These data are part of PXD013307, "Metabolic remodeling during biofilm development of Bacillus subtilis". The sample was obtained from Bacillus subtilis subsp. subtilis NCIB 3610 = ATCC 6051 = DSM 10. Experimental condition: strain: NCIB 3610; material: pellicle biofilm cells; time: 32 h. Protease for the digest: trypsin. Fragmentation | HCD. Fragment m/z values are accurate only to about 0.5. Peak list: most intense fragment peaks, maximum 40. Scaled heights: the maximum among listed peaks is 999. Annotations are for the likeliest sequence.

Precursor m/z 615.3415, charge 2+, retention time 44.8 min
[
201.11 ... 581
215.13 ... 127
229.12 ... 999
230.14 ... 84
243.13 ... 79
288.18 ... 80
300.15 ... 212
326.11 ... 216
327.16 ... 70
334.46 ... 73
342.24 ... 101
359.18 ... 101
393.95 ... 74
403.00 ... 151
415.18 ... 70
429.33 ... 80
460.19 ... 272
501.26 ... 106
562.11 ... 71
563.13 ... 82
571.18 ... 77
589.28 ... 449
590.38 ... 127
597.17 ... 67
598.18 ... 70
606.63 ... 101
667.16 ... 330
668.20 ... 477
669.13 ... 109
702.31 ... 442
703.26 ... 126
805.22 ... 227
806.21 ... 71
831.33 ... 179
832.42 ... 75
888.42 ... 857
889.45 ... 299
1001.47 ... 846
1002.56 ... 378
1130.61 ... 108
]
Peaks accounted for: a2 = 201.11; b2 = 229.12; y2 = 288.18; b3 = 342.24; y3 = 359.18; y4 = 460.19; y9(2+) = 501.26; y5-H2O = 571.18; y5 = 589.28; y5 M+1 = 590.38; prec-H2O(2+) = 606.63; y6 = 702.31; y6 M+1 = 703.26; y7 = 831.33; y7 M+1 = 832.42; y8 = 888.42; y8 M+1 = 889.45; y9 = 1001.47; y9 M+1 = 1002.56; y10 = 1130.61
Match: VELGEIETALR - confident, 99%
Chemical formula: C53H92N14O19 | Calculated monoisotopic mass: 1228.6663 Da | Intensity explained: 70% | Bonds covered: 9 of 10 | Protein's organism: Bacillus subtilis | Order not shown by the fragments: L10-R11